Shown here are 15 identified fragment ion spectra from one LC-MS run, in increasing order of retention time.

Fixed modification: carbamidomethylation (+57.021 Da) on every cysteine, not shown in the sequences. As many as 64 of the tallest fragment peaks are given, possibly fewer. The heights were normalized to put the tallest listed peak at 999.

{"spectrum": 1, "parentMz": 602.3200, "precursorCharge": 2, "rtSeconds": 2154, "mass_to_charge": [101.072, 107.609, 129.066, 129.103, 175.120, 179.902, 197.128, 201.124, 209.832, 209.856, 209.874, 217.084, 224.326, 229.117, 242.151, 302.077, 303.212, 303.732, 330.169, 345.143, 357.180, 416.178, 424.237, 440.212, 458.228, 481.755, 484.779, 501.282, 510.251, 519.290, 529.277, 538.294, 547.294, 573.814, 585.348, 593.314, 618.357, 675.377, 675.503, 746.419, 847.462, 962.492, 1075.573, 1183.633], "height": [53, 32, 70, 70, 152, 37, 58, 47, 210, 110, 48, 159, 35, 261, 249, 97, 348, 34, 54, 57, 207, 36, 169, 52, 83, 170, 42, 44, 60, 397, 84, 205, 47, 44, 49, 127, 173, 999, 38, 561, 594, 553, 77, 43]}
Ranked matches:
- GALDTAGVTDRK, very high, 99%
Fragment assignments: 303.212 [y2], 519.290 [y4], 618.357 [y5], 675.377 [y6], 746.419 [y7], 847.462 [y8], 424.237 [y8²⁺], 962.492 [y9], 481.755 [y9²⁺], 1075.573 [y10], 538.294 [y10²⁺], 573.814 [y11²⁺], 129.066 [b2], 242.151 [b3], 357.180 [b4], 458.228 [b5], 529.277 [b11²⁺], 129.103 [y1-H2O], 501.282 [y4-H2O], 440.212 [b5-H2O], 101.072 [a2], 593.314 [p-H2O²⁺], 201.124 [int. VT], 217.084 [int. DT], 229.117 [int. LD], 330.169 [int. LDT], 345.143 [int. DTAG]

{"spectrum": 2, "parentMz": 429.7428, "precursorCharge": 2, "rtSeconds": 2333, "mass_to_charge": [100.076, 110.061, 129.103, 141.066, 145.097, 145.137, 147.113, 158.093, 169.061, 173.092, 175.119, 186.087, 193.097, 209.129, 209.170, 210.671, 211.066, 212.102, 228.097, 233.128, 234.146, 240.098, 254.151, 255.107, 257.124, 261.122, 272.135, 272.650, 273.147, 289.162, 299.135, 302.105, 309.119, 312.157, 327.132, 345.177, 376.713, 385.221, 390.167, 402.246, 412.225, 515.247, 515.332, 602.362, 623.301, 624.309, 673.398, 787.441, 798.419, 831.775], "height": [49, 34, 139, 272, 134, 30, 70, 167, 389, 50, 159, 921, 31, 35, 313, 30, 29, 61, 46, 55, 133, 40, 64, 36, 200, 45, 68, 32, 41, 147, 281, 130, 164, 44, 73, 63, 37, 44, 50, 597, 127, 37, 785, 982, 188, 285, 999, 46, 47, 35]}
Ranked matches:
- ANASLLNR, very high, 99%
Fragment assignments: 175.119 [y1], 289.162 [y2], 402.246 [y3], 515.332 [y4], 602.362 [y5], 673.398 [y6], 787.441 [y7], 186.087 [b2], 257.124 [b3], 272.135 [y2-NH3], 385.221 [y3-NH3], 169.061 [b2-NH3], 240.098 [b3-NH3], 327.132 [b4-NH3], 158.093 [a2]

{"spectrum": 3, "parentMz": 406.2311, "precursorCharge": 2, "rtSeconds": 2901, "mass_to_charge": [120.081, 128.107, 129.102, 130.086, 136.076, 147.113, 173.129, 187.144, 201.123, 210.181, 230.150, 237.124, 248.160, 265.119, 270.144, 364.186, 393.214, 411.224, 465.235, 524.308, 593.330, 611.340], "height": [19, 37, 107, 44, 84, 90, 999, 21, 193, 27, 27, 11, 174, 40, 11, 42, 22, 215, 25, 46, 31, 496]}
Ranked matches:
- SLSIYTK, very high, 99%
Fragment assignments: 147.113 [y1], 248.160 [y2], 411.224 [y3], 524.308 [y4], 611.340 [y5], 201.123 [b2], 129.102 [y1-H2O], 130.086 [y1-NH3], 230.150 [y2-H2O], 393.214 [y3-H2O], 593.330 [y5-H2O], 270.144 [b3-H2O], 173.129 [a2], 237.124 [int. YT-CO], 265.119 [int. YT], 364.186 [int. SIY], 465.235 [int. SIYT], 136.076 [immonium Y]

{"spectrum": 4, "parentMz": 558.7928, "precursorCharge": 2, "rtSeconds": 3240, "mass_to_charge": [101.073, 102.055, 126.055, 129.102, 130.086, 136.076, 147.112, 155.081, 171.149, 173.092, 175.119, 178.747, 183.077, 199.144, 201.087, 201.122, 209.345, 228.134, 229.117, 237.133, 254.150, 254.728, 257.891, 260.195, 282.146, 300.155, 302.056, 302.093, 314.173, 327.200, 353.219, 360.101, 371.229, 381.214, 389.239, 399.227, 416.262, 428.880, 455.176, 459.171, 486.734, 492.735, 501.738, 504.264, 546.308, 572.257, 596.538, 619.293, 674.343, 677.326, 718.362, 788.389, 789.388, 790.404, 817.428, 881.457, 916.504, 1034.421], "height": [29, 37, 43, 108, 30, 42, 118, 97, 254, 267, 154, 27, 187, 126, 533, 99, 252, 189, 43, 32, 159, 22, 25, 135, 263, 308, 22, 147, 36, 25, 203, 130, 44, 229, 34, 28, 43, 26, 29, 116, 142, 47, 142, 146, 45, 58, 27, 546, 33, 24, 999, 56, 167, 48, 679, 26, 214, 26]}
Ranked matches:
- EAVVVDDEIK, very high, 99%
Fragment assignments: 147.112 [y1], 260.195 [y2], 389.239 [y3], 504.264 [y4], 619.293 [y5], 718.362 [y6], 817.428 [y7], 916.504 [y8], 201.087 [b2], 300.155 [b3], 399.227 [b4], 129.102 [y1-H2O], 130.086 [y1-NH3], 371.229 [y3-H2O], 183.077 [b2-H2O], 282.146 [b3-H2O], 381.214 [b4-H2O], 102.055 [a1], 173.092 [a2], 171.149 [int. VV-CO], 199.144 [int. VV], 314.173 [int. VVD], 360.101 [int. DDE], 459.171 [int. VDDE]

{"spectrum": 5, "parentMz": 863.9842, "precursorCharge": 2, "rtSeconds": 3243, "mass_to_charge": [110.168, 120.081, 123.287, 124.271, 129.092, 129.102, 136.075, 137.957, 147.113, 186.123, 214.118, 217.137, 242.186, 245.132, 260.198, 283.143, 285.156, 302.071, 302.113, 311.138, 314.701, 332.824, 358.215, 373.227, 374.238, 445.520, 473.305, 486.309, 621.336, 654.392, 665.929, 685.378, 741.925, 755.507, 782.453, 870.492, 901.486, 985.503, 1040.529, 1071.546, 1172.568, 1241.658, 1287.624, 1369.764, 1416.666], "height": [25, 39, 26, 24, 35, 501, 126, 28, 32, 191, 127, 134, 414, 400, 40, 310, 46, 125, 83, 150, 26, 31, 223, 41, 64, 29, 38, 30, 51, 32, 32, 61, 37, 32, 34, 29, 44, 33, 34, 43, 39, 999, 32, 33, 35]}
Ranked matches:
- IMLKPATAGSGVAAGGAVR, high, 90%
Fragment assignments: 901.486 [y11], 1241.658 [y15], 621.336 [y15²⁺], 1369.764 [y16], 685.378 [y16²⁺], 741.925 [y17²⁺], 245.132 [b2], 358.215 [b3], 486.309 [b4], 654.392 [b6], 217.137 [a2], 242.186 [int. LK], 285.156 [int. GGAV], 373.227 [int. MLK]

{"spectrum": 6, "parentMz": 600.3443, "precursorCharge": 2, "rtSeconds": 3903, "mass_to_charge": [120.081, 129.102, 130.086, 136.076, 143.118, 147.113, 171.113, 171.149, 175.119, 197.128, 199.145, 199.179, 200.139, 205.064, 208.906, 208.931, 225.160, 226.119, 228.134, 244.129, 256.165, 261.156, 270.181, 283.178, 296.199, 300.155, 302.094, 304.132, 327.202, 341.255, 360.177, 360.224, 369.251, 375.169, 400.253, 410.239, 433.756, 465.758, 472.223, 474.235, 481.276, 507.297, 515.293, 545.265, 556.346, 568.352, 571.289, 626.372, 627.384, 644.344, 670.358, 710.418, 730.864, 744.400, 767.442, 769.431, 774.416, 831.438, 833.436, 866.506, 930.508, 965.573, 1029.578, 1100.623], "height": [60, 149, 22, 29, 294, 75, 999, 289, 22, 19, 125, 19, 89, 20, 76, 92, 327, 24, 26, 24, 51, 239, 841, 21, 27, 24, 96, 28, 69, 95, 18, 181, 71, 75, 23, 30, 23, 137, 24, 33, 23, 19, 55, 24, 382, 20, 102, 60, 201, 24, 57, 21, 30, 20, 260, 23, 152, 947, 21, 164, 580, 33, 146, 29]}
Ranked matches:
- VAVVGM(+15.99)APVVNK, very high, 99%
Fragment assignments: 147.113 [y1], 261.156 [y2], 360.224 [y3], 556.346 [y5], 627.384 [y6], 774.416 [y7], 831.438 [y8], 930.508 [y9], 465.758 [y9²⁺], 1029.578 [y10], 515.293 [y10²⁺], 1100.623 [y11], 171.113 [b2], 270.181 [b3], 369.251 [b4], 644.344 [b7], 129.102 [y1-H2O], 130.086 [y1-NH3], 244.129 [y2-NH3], 710.418 [y7-CH4SO], 767.442 [y8-CH4SO], 866.506 [y9-CH4SO], 433.756 [y9-CH4SO²⁺], 965.573 [y10-CH4SO], 143.118 [a2], 341.255 [a4], 171.149 [int. VV-CO], 197.128 [int. PV], 199.145 [int. VV], 205.064 [int. GM(+15.99)], 256.165 [int. VVG], 296.199 [int. PVV], 304.132 [int. VGM(+15.99)], 327.202 [int. AVVG], 375.169 [int. VGM(+15.99)A], 410.239 [int. PVVN]

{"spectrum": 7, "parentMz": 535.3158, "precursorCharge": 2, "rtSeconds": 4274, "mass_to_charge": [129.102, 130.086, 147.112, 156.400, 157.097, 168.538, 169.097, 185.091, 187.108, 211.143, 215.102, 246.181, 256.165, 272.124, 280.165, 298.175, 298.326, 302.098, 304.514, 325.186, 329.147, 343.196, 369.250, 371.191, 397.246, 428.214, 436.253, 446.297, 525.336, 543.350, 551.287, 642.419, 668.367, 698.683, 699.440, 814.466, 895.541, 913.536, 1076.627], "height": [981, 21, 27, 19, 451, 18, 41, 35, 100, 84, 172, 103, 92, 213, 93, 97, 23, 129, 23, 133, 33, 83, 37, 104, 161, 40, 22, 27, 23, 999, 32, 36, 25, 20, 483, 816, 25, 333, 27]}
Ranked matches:
- GVVDGVPSIVK, very high, 99%
Fragment assignments: 147.112 [y1], 246.181 [y2], 446.297 [y4], 543.350 [y5], 642.419 [y6], 699.440 [y7], 814.466 [y8], 913.536 [y9], 157.097 [b2], 256.165 [b3], 371.191 [b4], 428.214 [b5], 130.086 [y1-NH3], 525.336 [y5-H2O], 129.102 [a2], 343.196 [a4], 185.091 [int. PS], 187.108 [int. VD-CO], 215.102 [int. VD], 272.124 [int. VDG], 280.165 [int. PSI-H2O], 298.175 [int. PSI], 397.246 [int. VPSI]

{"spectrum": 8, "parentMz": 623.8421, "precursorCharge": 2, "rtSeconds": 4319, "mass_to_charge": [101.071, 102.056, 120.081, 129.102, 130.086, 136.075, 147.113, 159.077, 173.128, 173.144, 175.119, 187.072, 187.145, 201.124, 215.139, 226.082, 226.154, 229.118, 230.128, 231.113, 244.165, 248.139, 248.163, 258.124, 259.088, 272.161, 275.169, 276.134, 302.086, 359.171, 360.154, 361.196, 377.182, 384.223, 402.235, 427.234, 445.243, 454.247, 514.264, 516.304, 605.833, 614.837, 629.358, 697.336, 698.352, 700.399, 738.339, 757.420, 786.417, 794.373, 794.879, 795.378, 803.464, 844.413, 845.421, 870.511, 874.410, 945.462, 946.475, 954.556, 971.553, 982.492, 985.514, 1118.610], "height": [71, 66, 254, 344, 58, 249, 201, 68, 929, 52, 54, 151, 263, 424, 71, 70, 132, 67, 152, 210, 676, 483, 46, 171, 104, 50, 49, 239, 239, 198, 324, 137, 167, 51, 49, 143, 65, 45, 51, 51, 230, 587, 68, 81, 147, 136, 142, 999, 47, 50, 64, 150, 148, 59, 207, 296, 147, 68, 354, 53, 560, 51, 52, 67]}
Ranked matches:
- QFTLGANIGTPK, very high, 99%
Fragment assignments: 147.113 [y1], 244.165 [y2], 402.235 [y4], 629.358 [y6], 700.399 [y7], 757.420 [y8], 870.511 [y9], 971.553 [y10], 1118.610 [y11], 276.134 [b2], 377.182 [b3], 129.102 [y1-H2O], 130.086 [y1-NH3], 226.154 [y2-H2O], 384.223 [y4-H2O], 258.124 [b2-H2O], 359.171 [b3-H2O], 360.154 [b3-NH3], 985.514 [b10-H2O], 101.071 [a1], 248.139 [a2], 614.837 [p-H2O²⁺], 159.077 [int. GT], 187.145 [int. TL-CO], 215.139 [int. TL], 272.161 [int. TLG], 120.081 [immonium F]

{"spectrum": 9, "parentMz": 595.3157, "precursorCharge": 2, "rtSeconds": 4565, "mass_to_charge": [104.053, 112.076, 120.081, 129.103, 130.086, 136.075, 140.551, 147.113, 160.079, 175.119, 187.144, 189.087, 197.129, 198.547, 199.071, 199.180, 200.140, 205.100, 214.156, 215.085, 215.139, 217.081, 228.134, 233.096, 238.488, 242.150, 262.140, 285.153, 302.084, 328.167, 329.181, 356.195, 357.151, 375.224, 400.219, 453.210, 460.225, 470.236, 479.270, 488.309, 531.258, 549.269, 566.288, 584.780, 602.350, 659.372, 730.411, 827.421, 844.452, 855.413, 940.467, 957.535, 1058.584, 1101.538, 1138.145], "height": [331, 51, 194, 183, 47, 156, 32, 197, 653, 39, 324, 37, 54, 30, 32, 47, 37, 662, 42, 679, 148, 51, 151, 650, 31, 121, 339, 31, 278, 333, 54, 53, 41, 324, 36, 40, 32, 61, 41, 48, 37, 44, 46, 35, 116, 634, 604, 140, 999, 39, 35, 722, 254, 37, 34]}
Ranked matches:
- MTLNAGNILDK, very high, 99%
Fragment assignments: 147.113 [y1], 262.140 [y2], 375.224 [y3], 488.309 [y4], 602.350 [y5], 659.372 [y6], 730.411 [y7], 844.452 [y8], 957.535 [y9], 479.270 [y9²⁺], 1058.584 [y10], 233.096 [b2], 460.225 [b4], 531.258 [b5], 129.103 [y1-H2O], 130.086 [y1-NH3], 827.421 [y8-NH3], 215.085 [b2-H2O], 328.167 [b3-H2O], 205.100 [a2], 187.144 [int. TL-CO], 197.129 [int. TL-H2O], 200.140 [int. LN-CO], 215.139 [int. TL], 228.134 [int. LN], 329.181 [int. TLN], 356.195 [int. LNAG], 357.151 [int. NAGN], 400.219 [int. TLNA], 104.053 [immonium M]

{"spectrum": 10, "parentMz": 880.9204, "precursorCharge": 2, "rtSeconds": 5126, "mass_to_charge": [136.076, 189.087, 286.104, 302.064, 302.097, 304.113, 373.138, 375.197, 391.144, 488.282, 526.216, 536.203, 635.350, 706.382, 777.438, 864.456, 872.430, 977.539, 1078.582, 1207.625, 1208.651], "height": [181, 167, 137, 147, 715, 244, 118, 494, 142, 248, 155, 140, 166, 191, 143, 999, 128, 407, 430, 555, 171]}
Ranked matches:
- TSDSYETISAAFINNK, very high, 99%
Fragment assignments: 375.197 [y3], 488.282 [y4], 635.350 [y5], 706.382 [y6], 864.456 [y8], 977.539 [y9], 1078.582 [y10], 1207.625 [y11], 189.087 [b2], 304.113 [b3], 391.144 [b4], 286.104 [b3-H2O], 373.138 [b4-H2O], 536.203 [b5-H2O], 136.076 [immonium Y]

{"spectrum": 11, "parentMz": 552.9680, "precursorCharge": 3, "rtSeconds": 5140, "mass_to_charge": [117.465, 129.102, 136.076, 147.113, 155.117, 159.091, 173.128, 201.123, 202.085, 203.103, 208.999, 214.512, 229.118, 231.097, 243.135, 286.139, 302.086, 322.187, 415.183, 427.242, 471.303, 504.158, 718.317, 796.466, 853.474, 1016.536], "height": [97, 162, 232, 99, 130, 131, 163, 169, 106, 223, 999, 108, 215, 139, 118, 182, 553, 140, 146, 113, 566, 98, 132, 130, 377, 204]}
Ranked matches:
- IDGLEIYGPLDPAKR, high, 90%
Fragment assignments: 471.303 [y4], 796.466 [y7], 427.242 [y8²⁺], 229.118 [b2], 286.139 [b3], 201.123 [a2], 415.183 [int. DGLE], 136.076 [immonium Y]

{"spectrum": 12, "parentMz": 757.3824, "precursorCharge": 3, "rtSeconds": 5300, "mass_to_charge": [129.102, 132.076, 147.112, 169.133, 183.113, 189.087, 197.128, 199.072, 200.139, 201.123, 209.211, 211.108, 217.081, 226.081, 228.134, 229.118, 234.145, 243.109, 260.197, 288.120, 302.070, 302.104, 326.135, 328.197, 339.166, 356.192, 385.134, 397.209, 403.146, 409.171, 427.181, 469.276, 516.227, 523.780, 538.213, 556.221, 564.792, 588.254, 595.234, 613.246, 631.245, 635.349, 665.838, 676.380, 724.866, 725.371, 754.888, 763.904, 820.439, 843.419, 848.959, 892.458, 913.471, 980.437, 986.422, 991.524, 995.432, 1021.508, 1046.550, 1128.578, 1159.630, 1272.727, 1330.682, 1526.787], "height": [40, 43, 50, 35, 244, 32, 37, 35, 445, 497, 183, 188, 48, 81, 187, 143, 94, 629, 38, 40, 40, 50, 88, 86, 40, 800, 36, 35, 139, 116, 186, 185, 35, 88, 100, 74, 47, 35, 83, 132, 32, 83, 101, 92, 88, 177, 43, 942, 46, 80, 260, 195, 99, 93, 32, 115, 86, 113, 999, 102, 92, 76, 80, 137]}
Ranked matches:
- EVDTEGIPVTTHVTDAISVMR, very high, 99%
Fragment assignments: 676.380 [y6], 892.458 [y8], 991.524 [y9], 1128.578 [y10], 564.792 [y10²⁺], 1330.682 [y12], 665.838 [y12²⁺], 1526.787 [y14], 763.904 [y14²⁺], 820.439 [y15²⁺], 848.959 [y16²⁺], 913.471 [y17²⁺], 1021.508 [y19²⁺], 229.118 [b2], 631.245 [b6], 754.888 [y14-H2O²⁺], 211.108 [b2-H2O], 326.135 [b3-H2O], 427.181 [b4-H2O], 556.221 [b5-H2O], 613.246 [b6-H2O], 201.123 [a2], 288.120 [int. TEG], 397.209 [int. EGIP], 403.146 [int. DTEG], 635.349 [int. PVTTHV]
Further peaks fit a co-eluting peptide: NQLIPPTFVSVDGK, charge 2, m/z 757.91; its peaks: 147.112 [y1], 243.109 [b2], 356.192 [b3], 469.276 [b4], 1046.550 [y10], 1159.630 [y11]

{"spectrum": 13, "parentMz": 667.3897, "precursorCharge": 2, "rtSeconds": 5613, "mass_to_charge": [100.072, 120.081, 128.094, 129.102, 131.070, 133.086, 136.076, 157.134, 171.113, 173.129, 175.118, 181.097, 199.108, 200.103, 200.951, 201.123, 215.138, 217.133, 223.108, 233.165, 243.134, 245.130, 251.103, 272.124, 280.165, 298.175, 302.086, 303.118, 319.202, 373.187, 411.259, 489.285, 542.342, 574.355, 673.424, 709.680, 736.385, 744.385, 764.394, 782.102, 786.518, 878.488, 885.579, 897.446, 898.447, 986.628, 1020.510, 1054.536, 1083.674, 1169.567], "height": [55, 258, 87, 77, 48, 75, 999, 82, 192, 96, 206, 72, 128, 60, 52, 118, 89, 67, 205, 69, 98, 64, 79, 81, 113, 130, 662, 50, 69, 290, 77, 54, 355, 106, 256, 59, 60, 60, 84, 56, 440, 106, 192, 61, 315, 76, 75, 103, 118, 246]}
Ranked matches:
- YSPTVIVAAITAK, very high, 99%
Fragment assignments: 319.202 [y3], 574.355 [y6], 673.424 [y7], 786.518 [y8], 885.579 [y9], 986.628 [y10], 1083.674 [y11], 542.342 [y11²⁺], 251.103 [b2], 129.102 [y1-H2O], 201.123 [y2-NH3], 223.108 [a2], 280.165 [int. PTV-H2O], 298.175 [int. PTV], 411.259 [int. PTVI], 136.076 [immonium Y]

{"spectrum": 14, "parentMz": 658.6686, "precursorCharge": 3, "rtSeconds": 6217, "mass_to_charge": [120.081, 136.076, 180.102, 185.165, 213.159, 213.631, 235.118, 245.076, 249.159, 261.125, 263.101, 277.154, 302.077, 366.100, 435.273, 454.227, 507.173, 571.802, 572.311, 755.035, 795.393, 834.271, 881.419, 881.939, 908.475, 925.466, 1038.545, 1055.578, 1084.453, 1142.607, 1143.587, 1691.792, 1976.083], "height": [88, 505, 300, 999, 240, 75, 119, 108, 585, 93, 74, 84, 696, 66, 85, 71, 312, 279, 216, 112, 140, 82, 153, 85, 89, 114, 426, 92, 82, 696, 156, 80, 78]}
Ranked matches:
- IVDEFDIPHISTGDIFR, high, 90%
Fragment assignments: 435.273 [y3], 795.393 [y7], 908.475 [y8], 1142.607 [y10], 571.802 [y10²⁺], 881.419 [y15²⁺], 213.159 [b2], 185.165 [a2], 507.173 [int. DEFD], 120.081 [immonium F]

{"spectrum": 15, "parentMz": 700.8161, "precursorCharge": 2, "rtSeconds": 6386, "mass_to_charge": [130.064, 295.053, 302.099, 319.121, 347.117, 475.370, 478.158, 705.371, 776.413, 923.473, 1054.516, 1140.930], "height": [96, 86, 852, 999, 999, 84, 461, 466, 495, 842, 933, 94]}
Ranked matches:
- CWMFAALNTMR, high, 90%
Fragment assignments: 705.371 [y6], 776.413 [y7], 923.473 [y8], 1054.516 [y9], 347.117 [b2], 478.158 [b3], 319.121 [a2]

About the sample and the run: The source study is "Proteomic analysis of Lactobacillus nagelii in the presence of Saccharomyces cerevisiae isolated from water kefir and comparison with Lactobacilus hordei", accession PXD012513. Experimental condition: organism: Liquorilactobacillus hordei; strain: TMW 1.1822; material: whole culture cells; treatment: none (single culture); time: 10 hour; medium: water kefir medium. The protease used was trypsin. Mass spectrometer Q Exactive HF, fragmentation HCD.